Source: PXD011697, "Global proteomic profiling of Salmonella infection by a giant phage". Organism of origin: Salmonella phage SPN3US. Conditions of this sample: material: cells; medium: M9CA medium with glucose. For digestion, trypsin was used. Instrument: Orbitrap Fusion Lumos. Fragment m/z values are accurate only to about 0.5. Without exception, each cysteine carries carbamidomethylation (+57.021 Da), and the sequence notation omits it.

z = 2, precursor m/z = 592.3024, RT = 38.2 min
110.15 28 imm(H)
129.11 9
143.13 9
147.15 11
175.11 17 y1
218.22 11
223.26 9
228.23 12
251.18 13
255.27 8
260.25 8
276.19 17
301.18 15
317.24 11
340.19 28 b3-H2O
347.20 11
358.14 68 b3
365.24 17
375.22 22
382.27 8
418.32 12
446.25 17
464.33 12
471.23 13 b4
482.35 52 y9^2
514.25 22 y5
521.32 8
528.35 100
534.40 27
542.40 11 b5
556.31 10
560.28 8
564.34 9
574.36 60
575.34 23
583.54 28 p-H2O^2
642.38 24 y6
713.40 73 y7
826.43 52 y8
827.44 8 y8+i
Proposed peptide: GYHLAQGNAPR
Chance of being right: 99%
Modifications: none; Mass error: +0.7 ppm; Bond coverage: 6 of 10; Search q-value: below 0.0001; Observed mass: 1182.590 Da; Residues whose order the peaks leave open: G1-Y2, G7-P10